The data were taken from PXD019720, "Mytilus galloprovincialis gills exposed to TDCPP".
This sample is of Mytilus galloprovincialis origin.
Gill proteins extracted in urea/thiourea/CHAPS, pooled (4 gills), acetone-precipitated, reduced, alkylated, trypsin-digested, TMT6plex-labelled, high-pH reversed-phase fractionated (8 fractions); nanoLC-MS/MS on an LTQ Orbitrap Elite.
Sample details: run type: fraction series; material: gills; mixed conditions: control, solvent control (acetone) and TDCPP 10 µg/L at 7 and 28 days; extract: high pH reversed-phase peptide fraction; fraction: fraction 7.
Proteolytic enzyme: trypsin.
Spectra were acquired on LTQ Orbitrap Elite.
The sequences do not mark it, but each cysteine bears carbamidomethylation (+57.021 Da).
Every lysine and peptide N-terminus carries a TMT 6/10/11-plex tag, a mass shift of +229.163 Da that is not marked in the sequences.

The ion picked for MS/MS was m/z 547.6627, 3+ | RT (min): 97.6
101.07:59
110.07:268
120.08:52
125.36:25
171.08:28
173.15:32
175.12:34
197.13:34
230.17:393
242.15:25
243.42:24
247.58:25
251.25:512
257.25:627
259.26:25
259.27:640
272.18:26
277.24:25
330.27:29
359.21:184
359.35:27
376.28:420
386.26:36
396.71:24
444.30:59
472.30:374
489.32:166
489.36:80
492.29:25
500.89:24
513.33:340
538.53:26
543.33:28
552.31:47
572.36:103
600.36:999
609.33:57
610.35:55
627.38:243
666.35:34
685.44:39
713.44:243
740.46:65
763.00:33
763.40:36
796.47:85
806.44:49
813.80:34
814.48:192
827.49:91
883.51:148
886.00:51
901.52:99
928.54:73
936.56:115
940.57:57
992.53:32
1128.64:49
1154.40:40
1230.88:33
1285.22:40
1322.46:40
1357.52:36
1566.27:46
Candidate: ELQITSLNHK (prob. 0.50) or ELQLTSLNHK (prob. 0.50)
Leucine and isoleucine cannot be told apart here.
Neutral mass: 1639.966 Da
Ion assignments (best match): 376.28: y1, 513.33: y2, 627.38: y3, 740.46: y4, 827.49: y5, 928.54: y6, 359.21: b1, 472.30: b2, 600.36: b3, 713.44: b4, 814.48: b5, 901.52: b6, 1128.64: b8, 610.35: y3-NH3, 796.47: b5-H2O, 883.51: b6-H2O, 444.30: a2, 572.36: a3, 685.44: a4, 242.15: int LQ, 101.07: imm. Q, 110.07: imm. H, 230.17: whole tag